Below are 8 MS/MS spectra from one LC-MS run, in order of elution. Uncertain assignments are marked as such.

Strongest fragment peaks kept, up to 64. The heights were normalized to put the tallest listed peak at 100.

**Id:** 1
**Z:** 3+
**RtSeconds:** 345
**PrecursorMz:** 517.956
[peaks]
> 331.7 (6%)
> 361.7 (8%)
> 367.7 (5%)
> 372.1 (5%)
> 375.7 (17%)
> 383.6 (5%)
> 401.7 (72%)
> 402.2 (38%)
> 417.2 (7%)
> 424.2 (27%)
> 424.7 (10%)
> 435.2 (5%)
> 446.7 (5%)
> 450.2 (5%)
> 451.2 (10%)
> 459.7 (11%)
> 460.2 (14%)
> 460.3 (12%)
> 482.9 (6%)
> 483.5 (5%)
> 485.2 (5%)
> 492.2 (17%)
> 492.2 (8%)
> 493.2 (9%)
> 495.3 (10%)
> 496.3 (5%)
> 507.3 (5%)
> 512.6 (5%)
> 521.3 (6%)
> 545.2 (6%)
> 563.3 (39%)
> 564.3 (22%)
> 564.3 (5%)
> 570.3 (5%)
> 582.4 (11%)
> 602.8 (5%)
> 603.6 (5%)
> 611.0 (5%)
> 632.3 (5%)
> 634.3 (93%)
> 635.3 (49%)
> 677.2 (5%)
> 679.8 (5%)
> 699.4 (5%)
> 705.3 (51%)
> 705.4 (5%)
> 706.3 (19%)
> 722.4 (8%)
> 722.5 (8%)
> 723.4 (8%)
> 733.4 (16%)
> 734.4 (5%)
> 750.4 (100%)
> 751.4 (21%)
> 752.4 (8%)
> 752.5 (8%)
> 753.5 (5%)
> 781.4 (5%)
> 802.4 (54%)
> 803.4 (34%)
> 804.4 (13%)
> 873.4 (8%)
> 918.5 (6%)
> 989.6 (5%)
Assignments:
y4	492.2
y5	563.3
y6	634.3
y7	705.3
y8	802.4
y8++	401.7
y9	873.4
b5	582.4
b7	750.4
b7++	375.7
b8++	424.2
b9	918.5
b9++	459.7
b10	989.6
b10++	495.3
y5-H2O	545.2
b7-NH3	733.4
b9-NH3++ or b9-H2O++	451.2
y6 13C	635.3
b7-NH3 13C	734.4
b7 13C	751.4
y8 13C	803.4
Assignment: KVRPTPAPAAASTER
Chance of being right: 0.99
Alternative assignments: none
Theoretical neutral mass: 1550.8529 Da; Matched intensity: 67%; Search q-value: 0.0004; Protein match: Chloroplast light-harvesting complex I protein (Lhca9, A8HPE0); Stretches of unproven order: K1-T5, S12-R15

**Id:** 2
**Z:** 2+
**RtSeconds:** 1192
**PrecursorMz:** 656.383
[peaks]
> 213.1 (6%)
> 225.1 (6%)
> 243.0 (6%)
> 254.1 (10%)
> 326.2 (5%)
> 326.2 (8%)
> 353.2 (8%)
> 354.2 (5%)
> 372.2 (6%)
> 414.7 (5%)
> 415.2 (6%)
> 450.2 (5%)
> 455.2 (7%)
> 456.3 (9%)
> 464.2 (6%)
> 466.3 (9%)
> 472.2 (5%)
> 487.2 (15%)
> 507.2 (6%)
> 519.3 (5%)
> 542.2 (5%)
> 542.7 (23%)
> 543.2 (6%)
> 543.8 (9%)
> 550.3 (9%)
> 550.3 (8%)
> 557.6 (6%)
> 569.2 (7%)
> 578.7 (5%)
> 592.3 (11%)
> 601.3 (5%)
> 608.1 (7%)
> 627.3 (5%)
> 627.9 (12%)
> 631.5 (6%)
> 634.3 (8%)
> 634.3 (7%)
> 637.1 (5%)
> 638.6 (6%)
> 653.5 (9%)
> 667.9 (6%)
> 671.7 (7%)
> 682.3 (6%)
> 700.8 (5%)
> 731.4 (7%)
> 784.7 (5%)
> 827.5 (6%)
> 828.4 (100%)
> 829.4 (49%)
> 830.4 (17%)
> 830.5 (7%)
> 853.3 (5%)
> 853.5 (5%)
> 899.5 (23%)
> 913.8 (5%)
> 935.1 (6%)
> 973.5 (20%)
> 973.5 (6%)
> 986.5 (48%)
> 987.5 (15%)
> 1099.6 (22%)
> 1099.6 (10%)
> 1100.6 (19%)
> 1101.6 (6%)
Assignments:
y6	731.4
y7	828.4
y7++	414.7
y8	899.5
y8++	450.2
y9	986.5
y10	1099.6
y10++	550.3
b2	213.1
b3	326.2
b5-H2O	466.3
a5	456.3
y7 13C	829.4
y9 13C	987.5
Assignment: VIISAPGK[GG]GDLK
Chance of being right: 0.80
Alternative assignments: VIISAPGKGDLK[GG] 0.15
Protein match: Glyceraldehyde-3-phosphate dehydrogenase (gapC, Q43311)

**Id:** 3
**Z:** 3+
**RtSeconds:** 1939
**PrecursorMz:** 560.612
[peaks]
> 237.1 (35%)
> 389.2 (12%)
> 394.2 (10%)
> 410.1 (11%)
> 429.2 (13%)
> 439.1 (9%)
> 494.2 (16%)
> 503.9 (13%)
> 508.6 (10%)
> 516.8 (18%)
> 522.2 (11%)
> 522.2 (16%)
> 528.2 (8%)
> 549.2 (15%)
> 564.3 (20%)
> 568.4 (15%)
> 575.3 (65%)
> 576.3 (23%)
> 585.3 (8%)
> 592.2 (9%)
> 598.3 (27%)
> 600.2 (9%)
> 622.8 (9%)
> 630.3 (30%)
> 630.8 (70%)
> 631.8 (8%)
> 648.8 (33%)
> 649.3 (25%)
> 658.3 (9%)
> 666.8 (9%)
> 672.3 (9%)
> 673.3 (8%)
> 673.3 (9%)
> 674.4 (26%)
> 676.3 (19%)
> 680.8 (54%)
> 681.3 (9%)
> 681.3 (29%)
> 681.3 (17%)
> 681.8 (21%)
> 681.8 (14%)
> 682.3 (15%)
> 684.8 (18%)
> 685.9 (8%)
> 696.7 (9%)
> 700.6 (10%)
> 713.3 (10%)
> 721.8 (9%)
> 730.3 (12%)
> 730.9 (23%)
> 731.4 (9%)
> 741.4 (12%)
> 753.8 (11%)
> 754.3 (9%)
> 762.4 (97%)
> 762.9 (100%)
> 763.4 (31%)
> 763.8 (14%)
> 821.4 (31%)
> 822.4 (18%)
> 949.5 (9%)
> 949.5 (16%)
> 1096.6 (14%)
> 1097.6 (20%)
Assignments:
y3	389.2
y4	575.3
y5	674.4
y6	821.4
y7	949.5
y8	1096.6
y8++	549.2
y9++	630.8
y10++	680.8
y11++	762.9
b8++	503.9
y4 13C	576.3
y6 13C	822.4
Assignment: GVYTYM[Oxidation]QFVWNKK
Chance of being right: 0.99
Alternative assignments: none
Theoretical neutral mass: 1678.8177 Da; Matched intensity: 36%; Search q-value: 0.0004; Protein match: Ribosomal protein L15 (A0A7L5NT13); Stretches of unproven order: G1-V2, N11-K13

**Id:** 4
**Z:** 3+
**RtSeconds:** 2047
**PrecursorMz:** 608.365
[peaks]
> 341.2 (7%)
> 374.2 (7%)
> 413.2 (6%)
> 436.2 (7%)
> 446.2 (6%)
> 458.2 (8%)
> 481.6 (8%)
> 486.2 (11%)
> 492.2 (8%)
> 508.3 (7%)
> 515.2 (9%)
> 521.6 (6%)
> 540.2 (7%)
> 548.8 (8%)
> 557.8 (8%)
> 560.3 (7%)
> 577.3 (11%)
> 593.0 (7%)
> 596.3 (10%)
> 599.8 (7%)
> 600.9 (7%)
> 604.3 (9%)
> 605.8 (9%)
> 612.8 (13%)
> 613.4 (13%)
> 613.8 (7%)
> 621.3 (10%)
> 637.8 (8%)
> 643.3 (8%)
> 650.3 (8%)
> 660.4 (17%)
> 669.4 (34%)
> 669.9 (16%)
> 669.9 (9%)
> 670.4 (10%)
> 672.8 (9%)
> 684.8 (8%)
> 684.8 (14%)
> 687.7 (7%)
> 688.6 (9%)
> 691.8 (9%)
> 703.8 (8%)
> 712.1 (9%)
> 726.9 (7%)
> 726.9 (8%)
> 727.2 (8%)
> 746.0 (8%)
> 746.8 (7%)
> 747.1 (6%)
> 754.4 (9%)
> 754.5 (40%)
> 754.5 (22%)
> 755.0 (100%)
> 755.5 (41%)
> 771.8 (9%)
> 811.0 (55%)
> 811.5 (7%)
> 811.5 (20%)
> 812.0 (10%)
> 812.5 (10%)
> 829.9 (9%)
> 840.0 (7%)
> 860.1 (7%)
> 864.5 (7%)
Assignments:
y10++	548.8
y11++	577.3
y12++	612.8
y13++	669.4
y15++	755.0
y16++	811.0
b5	486.2
b8	727.2
Assignment: AMIGLIAGGGRIEKPVLK
Chance of being right: 0.90
Alternative assignments: none
Theoretical neutral mass: 1822.0863 Da; Matched intensity: 30%; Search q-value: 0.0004; Protein match: 60S large subunit ribosomal protein uL2 (A0A7L5NWP8); Stretches of unproven order: A1-M2, G4-L5, G9-K18

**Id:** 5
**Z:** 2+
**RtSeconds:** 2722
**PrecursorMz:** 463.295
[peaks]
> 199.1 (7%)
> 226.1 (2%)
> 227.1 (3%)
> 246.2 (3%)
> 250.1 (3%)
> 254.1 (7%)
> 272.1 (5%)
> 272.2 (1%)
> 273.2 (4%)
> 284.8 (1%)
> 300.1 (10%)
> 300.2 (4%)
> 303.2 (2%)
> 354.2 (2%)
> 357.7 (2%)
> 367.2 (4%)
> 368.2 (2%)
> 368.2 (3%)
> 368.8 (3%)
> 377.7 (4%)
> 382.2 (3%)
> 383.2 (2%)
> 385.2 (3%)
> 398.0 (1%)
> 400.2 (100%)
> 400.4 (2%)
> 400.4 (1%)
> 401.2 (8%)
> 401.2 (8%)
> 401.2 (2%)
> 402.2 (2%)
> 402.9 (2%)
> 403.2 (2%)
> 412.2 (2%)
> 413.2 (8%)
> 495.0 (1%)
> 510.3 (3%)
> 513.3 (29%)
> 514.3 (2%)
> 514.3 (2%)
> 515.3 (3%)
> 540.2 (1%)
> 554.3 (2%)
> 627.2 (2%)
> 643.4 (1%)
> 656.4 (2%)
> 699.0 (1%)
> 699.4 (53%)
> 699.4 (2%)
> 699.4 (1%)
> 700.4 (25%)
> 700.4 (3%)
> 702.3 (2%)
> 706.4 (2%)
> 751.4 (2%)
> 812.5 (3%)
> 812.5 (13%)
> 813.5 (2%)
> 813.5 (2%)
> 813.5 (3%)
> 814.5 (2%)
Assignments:
y2	246.2
y3	303.2
y4	400.2
y5	513.3
y6	699.4
y7	812.5
b2	227.1
b3	413.2
y4-H2O	382.2
a2	199.1
a3	385.2
y5 13C	514.3
y7 13C	813.5
Assignment: LLWIPGVK
Chance of being right: 0.99
Alternative assignments: none
Theoretical neutral mass: 924.5797 Da; Matched intensity: 60%; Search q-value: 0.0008; Protein match: Chloroplast light-harvesting complex I protein (Lhca9, A8HPE0); Stretches of unproven order: V7-K8

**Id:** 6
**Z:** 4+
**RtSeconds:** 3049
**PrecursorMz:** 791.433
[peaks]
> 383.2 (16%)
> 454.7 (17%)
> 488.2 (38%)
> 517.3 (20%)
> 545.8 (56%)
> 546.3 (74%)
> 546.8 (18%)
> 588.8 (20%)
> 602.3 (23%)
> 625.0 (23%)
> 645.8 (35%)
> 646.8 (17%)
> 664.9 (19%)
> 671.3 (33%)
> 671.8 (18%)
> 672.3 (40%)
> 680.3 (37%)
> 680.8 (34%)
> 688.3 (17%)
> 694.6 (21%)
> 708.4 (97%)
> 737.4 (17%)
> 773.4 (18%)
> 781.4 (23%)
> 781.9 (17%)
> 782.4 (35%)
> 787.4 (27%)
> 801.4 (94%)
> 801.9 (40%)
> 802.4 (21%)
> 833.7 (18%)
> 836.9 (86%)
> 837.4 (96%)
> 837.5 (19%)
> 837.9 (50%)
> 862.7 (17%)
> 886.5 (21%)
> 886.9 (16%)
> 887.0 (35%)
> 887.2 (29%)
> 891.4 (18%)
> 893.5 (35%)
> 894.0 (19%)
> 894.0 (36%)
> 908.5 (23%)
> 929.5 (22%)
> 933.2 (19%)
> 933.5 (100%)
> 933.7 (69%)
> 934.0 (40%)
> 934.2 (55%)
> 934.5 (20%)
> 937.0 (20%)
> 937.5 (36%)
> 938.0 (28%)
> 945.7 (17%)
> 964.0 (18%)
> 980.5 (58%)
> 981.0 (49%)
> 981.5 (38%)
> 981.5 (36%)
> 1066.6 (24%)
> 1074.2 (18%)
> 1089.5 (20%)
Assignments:
y4	488.2
y6	672.3
y8	908.5
y8++	454.7
y12++	664.9
y14++	801.4
y15++	837.4
y16++	894.0
y17++	937.0
y18++	980.5
y26+++	933.7
b7	773.4
b8	886.5
b9++	517.3
b10++	545.8
b11++	602.3
b12++	645.8
b15++	781.4
y8-NH3	891.4
Assignment: LNHHLSALFGLSSLAWSGHLIHVAIPESR
Chance of being right: 0.99
Alternative assignments: none
Theoretical neutral mass: 3161.6887 Da; Matched intensity: 33%; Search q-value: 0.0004; Protein match: Photosystem I P700 chlorophyll a apoprotein A2 (psaB, P19431); Stretches of unproven order: L1-H3, H4-A7, W16-S17, G18-I21, H22-V23, A24-I25, P26-R29

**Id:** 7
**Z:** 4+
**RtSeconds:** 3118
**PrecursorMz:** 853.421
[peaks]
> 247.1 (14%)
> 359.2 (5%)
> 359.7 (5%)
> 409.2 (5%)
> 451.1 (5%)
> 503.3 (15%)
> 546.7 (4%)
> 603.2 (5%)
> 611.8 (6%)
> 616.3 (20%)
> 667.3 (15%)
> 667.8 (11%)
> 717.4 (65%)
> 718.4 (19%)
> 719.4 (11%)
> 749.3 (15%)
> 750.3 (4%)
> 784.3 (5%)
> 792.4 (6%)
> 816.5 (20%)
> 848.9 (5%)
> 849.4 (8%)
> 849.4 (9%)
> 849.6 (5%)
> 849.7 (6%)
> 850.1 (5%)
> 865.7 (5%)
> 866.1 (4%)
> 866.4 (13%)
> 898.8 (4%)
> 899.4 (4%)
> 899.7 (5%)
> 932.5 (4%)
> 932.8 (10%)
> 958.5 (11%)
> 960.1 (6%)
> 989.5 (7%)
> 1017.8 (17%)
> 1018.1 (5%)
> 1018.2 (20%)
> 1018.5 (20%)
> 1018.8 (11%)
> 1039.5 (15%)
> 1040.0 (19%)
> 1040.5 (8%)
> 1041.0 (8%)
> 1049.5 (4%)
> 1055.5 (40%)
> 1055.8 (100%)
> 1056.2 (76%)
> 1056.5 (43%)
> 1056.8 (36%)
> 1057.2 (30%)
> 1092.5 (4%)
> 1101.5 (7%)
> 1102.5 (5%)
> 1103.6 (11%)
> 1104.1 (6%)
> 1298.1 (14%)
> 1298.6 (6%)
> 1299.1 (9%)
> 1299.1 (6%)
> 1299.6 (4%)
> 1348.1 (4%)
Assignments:
y4	503.3
y5	616.3
y6	717.4
y6++	359.2
y7	816.5
y15++	866.4
y17++	958.5
y18++	1040.0
y19++	1103.6
y27+++	1018.2
y28+++	1055.8
b2	247.1
b10	1092.5
b10++	546.7
b11++	603.2
b12++	667.3
b13++	749.3
b14++	784.3
b20++	1101.5
b23++	1298.1
b25+++	932.8
p-H2O++++	848.9
y6 13C	718.4
Assignment: FVLSSGHGC[Carbamidomethyl]M[Oxidation]LQYALLHLTGYDDVTLDQLK
Chance of being right: 0.90
Alternative assignments: none
Theoretical neutral mass: 3409.6686 Da; Matched intensity: 46%; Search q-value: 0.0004; Stretches of unproven order: F1-V2, S4-M10, L16-G20, Y21-D23, D27-K30

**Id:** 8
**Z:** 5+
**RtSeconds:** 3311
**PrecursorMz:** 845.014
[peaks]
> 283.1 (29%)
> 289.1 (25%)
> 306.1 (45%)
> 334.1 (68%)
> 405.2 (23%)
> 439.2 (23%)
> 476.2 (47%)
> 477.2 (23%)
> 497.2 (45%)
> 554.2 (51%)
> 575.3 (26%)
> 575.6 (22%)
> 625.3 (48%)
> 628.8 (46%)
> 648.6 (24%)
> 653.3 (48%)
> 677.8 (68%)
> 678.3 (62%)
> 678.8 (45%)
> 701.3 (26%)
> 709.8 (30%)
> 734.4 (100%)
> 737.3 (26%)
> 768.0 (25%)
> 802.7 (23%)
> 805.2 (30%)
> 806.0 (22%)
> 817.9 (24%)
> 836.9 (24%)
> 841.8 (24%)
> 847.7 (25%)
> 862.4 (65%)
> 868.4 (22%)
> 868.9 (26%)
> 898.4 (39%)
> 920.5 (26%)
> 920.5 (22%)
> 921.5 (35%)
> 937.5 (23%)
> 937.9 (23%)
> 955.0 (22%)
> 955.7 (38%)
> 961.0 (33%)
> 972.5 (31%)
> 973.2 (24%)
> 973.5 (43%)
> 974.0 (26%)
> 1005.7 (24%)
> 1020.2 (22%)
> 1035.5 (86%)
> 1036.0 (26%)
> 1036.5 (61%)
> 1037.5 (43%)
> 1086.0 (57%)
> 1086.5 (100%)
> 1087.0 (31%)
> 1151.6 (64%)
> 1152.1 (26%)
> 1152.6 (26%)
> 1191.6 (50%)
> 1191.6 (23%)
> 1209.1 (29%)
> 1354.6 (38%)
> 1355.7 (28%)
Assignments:
y14++	862.4
y18++	1035.5
y19++	1086.5
y20++	1151.6
b3	334.1
b5	476.2
b12++	709.8
b20+++	737.3
y7-H2O	920.5
b7-H2O	734.4
b9-H2O	972.5
a3	306.1
y3 or b4	405.2
b25+++ or y15++	898.4
p-H2O^5	841.8
Assignment: TTMAALYTHHQYIAGFIMTGAFAHGAIFFIRDFDEEK
Chance of being right: 0.90
Alternative assignments: none
Theoretical neutral mass: 4220.0288 Da; Matched intensity: 33%; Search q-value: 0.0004; Protein match: Photosystem I P700 chlorophyll a apoprotein A2 (psaB, P19431); Stretches of unproven order: T1-M3, L6-Y12, I13-I17, A21-A23, H24-K37

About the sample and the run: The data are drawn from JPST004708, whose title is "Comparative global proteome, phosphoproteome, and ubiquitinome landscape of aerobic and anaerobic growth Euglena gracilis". The sample under study is from Euglena gracilis. Sample details: strain: NIES-48; material: cells; treatment: aerobic; medium: nitrogen-free modified Cramer-Myers medium pH 3.5; extract: K-epsilon-GG ubiquitin remnant peptide enrichment; method: timsTOF HT, 60 min gradient, DDA. The enzyme used for digestion was trypsin. Fragment tolerance: 0.5 m/z.